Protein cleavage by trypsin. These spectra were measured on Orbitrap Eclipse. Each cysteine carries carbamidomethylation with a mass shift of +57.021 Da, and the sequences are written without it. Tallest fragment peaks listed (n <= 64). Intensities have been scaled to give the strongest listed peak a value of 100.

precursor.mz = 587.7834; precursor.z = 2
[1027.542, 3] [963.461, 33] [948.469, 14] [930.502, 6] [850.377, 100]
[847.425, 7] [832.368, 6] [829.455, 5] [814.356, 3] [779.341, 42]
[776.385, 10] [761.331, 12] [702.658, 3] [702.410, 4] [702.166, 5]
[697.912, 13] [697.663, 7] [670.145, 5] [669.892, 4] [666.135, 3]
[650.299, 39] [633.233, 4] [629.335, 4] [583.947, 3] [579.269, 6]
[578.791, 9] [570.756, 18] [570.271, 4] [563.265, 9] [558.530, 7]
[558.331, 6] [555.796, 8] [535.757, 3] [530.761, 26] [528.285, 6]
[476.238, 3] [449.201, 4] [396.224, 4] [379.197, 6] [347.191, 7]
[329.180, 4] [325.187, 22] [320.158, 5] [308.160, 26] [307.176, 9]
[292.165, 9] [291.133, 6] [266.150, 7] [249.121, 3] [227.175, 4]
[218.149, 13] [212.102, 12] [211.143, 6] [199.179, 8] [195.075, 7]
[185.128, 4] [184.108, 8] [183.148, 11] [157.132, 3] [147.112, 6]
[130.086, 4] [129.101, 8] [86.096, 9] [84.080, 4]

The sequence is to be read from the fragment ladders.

The precursor, m/z 587.7834 with charge state 2+, has neutral mass 1173.552 Da.

y-ion ladder, read starting at the C-terminus, from H2O plus a proton (19.018):
y1 147.112: +128.094 = K
y2 218.149: +71.037 = A
y3 347.191: +129.042 = E
y4 476.238: +129.047 = E
y5 563.265: +87.027 = S
y6 650.299: +87.034 = S
y7 779.341: +129.042 = E
y8 850.377: +71.036 = A
y9 963.461: +113.084 = L/I
From the last y ion up to MH+: 211.10 = a gap that may be N + P (this step gives no order)

From the N-terminus, the b series, with one proton (1.007) as its origin:
b2 212.102: +211.095 = a gap that may be N + P (this step gives no order)
b3 325.187: +113.085 = L/I
b4 396.224: +71.037 = A

The steps fix [211.095]LAESSEEAK, where a mass stands for residues that they leave open. L stands for leucine or isoleucine, which have the same mass.

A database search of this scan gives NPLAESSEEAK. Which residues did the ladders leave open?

- NP: calculated 211.096, observed 211.095
The peptide's calculated mass is 1173.551 Da.

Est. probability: 0.99
Peak assignments: immonium K-17 (84.080) | immonium L/I (86.096) | y1-18 (129.101) | y1-17 (130.086) | y1 (147.112) | internal LA-28 (157.132) | internal PL-28 (183.148) | a2 (184.108) | internal LA (185.128) | b2-17 (195.075) | internal PL (211.143) | b2 (212.102) | y2 (218.149) | b3-18 (307.176) | b3-17 (308.160) | b3 (325.187) | y3-18 (329.180) | y3 (347.191) | b4-17 (379.197) | b4 (396.224) | y4 (476.238) | y10^2+ (530.761) | y5 (563.265) | precursor-17^2+ (579.269) | y6 (650.299) | y7-18 (761.331) | y7 (779.341) | y8-18 (832.368) | y8 (850.377) | y9 (963.461)